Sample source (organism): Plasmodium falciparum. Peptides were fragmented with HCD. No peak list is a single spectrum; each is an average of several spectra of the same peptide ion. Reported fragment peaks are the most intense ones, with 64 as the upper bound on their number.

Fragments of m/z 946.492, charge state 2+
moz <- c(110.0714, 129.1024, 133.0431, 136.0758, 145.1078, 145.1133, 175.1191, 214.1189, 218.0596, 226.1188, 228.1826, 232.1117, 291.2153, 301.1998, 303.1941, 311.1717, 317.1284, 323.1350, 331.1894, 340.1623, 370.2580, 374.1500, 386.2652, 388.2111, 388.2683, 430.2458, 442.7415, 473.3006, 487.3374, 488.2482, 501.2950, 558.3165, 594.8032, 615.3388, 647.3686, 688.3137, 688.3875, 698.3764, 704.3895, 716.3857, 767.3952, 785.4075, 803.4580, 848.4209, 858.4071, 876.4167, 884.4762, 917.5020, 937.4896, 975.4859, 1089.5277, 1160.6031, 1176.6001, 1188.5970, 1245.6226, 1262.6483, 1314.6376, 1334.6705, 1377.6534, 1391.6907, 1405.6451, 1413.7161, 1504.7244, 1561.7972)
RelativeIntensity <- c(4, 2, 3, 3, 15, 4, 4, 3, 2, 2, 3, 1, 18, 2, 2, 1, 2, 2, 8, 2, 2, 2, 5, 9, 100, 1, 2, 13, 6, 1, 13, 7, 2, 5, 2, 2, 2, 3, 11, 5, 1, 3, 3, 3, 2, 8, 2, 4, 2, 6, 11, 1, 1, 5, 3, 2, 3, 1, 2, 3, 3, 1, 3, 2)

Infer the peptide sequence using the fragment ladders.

Precursor: m/z 946.492; charge: 2+; neutral mass: 1890.969 Da.

Beginning at water plus a proton (19.018), read the y ions from the C-terminus:
y1 291.2153: +272.1975 = K(+144.10)
y2 388.2683: +97.0530 = P
y3 487.3374: +99.0691 = V
y? 647.3686: +160.0312 = possibly C + G
y? 704.3895: +57.0209 = G
y? 803.4580: +99.0685 = V
y? 917.5020: +114.0440 = N
y? 1176.6001: +259.0981 = possibly C + R, or M + Q
y? 1334.6705: +158.0704 = possibly A + S, or G + T
y? 1391.6907: +57.0202 = G
y? 1561.7972: +170.1065 = possibly A + V, or G + L/I
From the last y ion up to MH+: 330.18 = W with the terminal +144.10

b series from the N-terminal end, starting value H+ (1.007):
b1 331.1894: +330.1821 = W with the terminal +144.10
b2 388.2111: +57.0217 = G
b3 501.2950: +113.0839 = L/I
b4 558.3165: +57.0215 = G
b5 615.3388: +57.0223 = G
b6 716.3857: +101.0469 = T
b? 876.4167: +160.0310 = possibly C + G
b? 975.4859: +99.0692 = V
b? 1089.5277: +114.0418 = N
b? 1188.5970: +99.0693 = V
b? 1245.6226: +57.0256 = G
b? 1405.6451: +160.0225 = possibly C + G
b? 1504.7244: +99.0793 = V
Spacing between the final b ion and MH+ minus water: 369.24 = possibly K(+144.10) + P

From these steps alone: (+144.10)-WGLGGT[160.0310]VNVG[160.0225]VPK(+144.10). Mass does not tell L from I, so L stands for either.

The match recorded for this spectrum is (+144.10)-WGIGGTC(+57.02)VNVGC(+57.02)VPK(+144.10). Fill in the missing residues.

C(+57.02) weighs 160.031, for the gap of 160.0310.
C(+57.02) weighs 160.031, for the gap of 160.0225.
Whole peptide: calculated 1890.969 Da, measured 1890.969.

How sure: very strong
Assigned peaks:
* 133.0431 = immonium C(cam)
* 145.1078 = tag ion
* 214.1189 = int VN
* 218.0596 = int GC(+57.02)
* 291.2153 = y1
* 303.1941 = a1
* 317.1284 = int VGC(+57.02)
* 331.1894 = b1
* 370.2580 = y2-H2O
* 374.1500 = int C(+57.02)VN
* 388.2111 = b2
* 388.2683 = y2
* 473.3006 = a3
* 487.3374 = y3
* 501.2950 = b3
* 558.3165 = b4
* 615.3388 = b5
* 647.3686 = y4
* 688.3875 = a6
* 698.3764 = b6-H2O
* 704.3895 = y5
* 716.3857 = b6
* 803.4580 = y6
* 848.4209 = a7
* 858.4071 = b7-H2O
* 876.4167 = b7
* 917.5020 = y7
* 937.4896 = prec-H2O^2
* 975.4859 = b8
* 1089.5277 = b9
* 1160.6031 = a10
* 1176.6001 = y9
* 1188.5970 = b10
* 1245.6226 = b11
* 1334.6705 = y11
* 1377.6534 = a12
* 1391.6907 = y12
* 1405.6451 = b12
* 1504.7244 = b13
* 1561.7972 = y14